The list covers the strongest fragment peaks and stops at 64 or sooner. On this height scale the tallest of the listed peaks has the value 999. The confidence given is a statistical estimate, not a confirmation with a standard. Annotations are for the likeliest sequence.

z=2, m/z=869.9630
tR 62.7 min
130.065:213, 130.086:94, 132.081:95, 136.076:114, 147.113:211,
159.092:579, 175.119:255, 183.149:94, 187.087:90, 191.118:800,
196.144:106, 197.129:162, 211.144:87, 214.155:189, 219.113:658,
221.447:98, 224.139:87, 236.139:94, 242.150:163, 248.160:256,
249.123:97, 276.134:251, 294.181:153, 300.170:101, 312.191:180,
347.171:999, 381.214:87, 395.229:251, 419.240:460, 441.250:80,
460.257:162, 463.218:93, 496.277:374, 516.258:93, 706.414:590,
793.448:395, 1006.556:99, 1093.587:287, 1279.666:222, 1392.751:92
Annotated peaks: 147.113 is y1; 248.160 is y2; 395.229 is y3; 496.277 is y4; 706.414 is y6; 793.448 is y7; 1006.556 is y9; 1093.587 is y10; 1279.666 is y11; 1392.751 is y12; 219.113 is b2; 347.171 is b3; 460.257 is b4; 130.086 is y1-NH3; 191.118 is a2; 183.149 is internal PL-CO; 211.144 is internal PL; 214.155 is internal QL-CO; 242.150 is internal QL; 249.123 is internal TF; 276.134 is internal FQ; 294.181 is internal PLT-H2O; 300.170 is internal LW; 312.191 is internal PLT; 159.092 is imm(W)
Rank 1: AFQLWSNVSPLTFTK
Reliability: 99%
Mods: none
Calculated monoisotopic mass: 1737.9090 Da
Bond coverage: 11 of 14
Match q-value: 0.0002
Measured neutral mass: 1737.911 Da
Stretches of unproven order: A1-F2, N7-V8, P10-L11

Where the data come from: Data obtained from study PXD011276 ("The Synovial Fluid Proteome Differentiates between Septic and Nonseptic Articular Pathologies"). The sample material stems from Equus caballus. Synovial fluid treated with hyaluronidase, low-abundance proteins enriched with ProteoMiner beads, on-bead trypsin digestion with RapiGest; nano-LC C18 2 h gradient, Q Exactive HF positive DDA top12 HCD; Progenesis QI label-free quantification. Experimental condition: material: synovial fluid; health: osteoarthritis; extract: ProteoMiner low-abundance protein enrichment, on-bead tryptic digest. The digesting enzyme was trypsin.